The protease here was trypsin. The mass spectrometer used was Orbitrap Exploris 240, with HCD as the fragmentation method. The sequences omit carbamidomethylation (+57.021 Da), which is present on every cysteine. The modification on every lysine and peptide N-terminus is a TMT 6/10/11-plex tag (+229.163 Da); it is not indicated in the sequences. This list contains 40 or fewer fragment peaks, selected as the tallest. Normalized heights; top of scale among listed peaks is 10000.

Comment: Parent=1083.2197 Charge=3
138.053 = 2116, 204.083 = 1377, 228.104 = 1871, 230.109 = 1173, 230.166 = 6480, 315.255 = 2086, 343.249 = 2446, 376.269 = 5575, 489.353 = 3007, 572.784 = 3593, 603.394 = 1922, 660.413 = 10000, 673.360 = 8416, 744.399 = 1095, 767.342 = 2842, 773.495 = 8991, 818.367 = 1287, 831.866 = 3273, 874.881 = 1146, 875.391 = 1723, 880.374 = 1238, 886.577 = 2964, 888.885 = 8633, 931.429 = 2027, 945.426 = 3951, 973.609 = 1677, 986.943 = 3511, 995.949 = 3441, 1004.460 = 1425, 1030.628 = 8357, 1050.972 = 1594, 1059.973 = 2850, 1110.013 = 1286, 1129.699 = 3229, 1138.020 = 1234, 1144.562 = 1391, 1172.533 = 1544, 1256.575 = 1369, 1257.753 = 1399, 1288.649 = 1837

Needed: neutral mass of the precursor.
Neutral mass = 3 × (m/z − 1.00728) = 3246.637 Da.

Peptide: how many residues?
The peptide has 25 residues.

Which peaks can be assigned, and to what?
ion	m/z
int TQ	230.109
tag ion	230.166
a1	315.255
b1	343.249
y1	376.269
y2	489.353
b8++	572.784
y3	603.394
y4	660.413
b4	673.360
b5	744.399
b11++	767.342
y5	773.495
b12++	831.866
b13-NH3++	880.374
y6	886.577
b13++	888.885
b14++	945.426
y7	973.609
b15-H2O++	986.943
b15++	995.949
y8	1030.628
b16-H2O++	1050.972
b16++	1059.973
y9	1129.699
b18++	1138.020
b8	1144.562
b19-H2O++	1172.533
b9-NH3	1256.575
y10	1257.753

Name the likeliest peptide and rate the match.
ITNDAREDEMEENLTQVGSILGNLK
Certainty: very strong